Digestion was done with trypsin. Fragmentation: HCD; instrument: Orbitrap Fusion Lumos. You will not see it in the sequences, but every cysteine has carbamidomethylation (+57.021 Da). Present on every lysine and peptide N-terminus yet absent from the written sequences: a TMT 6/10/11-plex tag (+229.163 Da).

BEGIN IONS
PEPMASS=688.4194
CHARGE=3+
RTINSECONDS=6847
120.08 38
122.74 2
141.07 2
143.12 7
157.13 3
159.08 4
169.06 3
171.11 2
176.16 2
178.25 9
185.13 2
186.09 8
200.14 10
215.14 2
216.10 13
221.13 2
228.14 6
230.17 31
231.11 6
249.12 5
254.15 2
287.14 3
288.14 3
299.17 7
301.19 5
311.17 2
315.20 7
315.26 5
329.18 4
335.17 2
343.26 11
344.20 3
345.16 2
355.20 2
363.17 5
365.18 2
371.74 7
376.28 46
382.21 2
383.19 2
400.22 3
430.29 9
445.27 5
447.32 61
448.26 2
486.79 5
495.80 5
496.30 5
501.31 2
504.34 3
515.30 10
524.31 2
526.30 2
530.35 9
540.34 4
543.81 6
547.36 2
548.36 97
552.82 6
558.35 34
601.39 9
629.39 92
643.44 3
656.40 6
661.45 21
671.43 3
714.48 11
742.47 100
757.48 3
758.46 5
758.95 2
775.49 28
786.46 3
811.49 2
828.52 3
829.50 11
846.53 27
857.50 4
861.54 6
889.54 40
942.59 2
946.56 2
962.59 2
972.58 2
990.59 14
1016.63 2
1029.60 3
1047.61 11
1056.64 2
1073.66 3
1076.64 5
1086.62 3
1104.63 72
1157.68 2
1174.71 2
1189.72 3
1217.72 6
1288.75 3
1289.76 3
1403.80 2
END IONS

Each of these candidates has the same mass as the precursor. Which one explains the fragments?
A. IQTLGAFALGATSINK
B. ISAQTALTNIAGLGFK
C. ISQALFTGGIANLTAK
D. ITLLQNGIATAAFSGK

Candidate C.

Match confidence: 0.99
Peak annotations: y1 376.28 | y2 447.32 | y3 548.36 | y4 661.45 | y5 775.49 | y6 846.53 | y8 1016.63 | y9 1073.66 | y10 1174.71 | b1 343.26 | b2 430.29 | b3 558.35 | b4 629.39 | b5 742.47 | b6 889.54 | b7 990.59 | b8 1047.61 | b9 1104.63 | b10 1217.72 | b11 1288.75 | y4-H2O 643.44 | y5-H2O 757.48 | y5-NH3 758.46 | y6-H2O 828.52 | y6-NH3 829.50 | y7-NH3 942.59 | y9-NH3 1056.64 | y10-NH3 1157.68 | b3-H2O 540.34 | b7-H2O 972.58 | b8-H2O 1029.60 | b9-H2O 1086.62 | a1 315.26 | a3 530.35 | a4 601.39 | a5 714.48 | a6 861.54 | a7 962.59 | a9 1076.64 | a10 1189.72 | internal TG-H2O 141.07 | internal GI-CO 143.12 | internal AL-CO 157.13 | internal TG 159.08 | internal GI 171.11 | internal AL 185.13 | internal AN 186.09 | internal NL-CO 200.14 | internal LT 215.14 | internal SQ 216.10 | internal FT-CO 221.13 | internal NL 228.14 | internal FT-H2O 231.11 | internal FT 249.12 | internal SQA 287.14 | internal IAN 299.17 | internal NLT-H2O 311.17 | internal NLT 329.18 | internal FTGG 363.17 | internal SQAL 400.22 | F immonium 120.08 | intact tag 230.17 | b11+i 1289.76